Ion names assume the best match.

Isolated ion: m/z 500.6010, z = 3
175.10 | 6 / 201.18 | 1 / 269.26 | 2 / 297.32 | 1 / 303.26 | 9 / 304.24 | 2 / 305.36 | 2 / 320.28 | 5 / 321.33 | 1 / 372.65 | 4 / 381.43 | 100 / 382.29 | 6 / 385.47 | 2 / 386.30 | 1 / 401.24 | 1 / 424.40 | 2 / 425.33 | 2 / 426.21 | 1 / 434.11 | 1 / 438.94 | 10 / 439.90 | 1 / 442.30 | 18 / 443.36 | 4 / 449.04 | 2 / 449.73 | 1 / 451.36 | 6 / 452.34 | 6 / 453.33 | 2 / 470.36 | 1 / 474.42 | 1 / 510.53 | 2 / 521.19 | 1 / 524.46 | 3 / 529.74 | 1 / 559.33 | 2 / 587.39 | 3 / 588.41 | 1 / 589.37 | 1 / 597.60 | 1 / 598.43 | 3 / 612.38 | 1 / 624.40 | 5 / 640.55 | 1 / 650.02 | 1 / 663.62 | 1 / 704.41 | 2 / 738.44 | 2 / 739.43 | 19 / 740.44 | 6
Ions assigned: 175.10: y1 +R; 442.30: y4 +PGL; 598.43: y5 +R; 381.43: y6(2+) +Y; 438.94: y7(2+) +D; 452.34: b1 +[iTRAQ8plex]-F; 624.40: b3 +GD; 739.43: b4 +D; 443.36: y4 isotope; 453.33: b1 isotope; 740.44: b4 isotope
Rank 1: [iTRAQ8plex]-FGDDYRPGLR [confident]
Molecular formula: C60[13C]7H102N19[15N]O19; Monoisotopic mass: 1498.7835 Da; Bond coverage: 6 of 9; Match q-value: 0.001

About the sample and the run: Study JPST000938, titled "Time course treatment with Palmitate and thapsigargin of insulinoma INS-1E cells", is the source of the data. This sample is of Rattus rattus origin. Recorded for this sample: material: INS-1E insulinoma cells; strain: INS-1E. The digest was prepared with trypsin. Spectra from LTQ Orbitrap Velos, fragmentation method CID. MS2 resolution: low (0.5 m/z tolerance).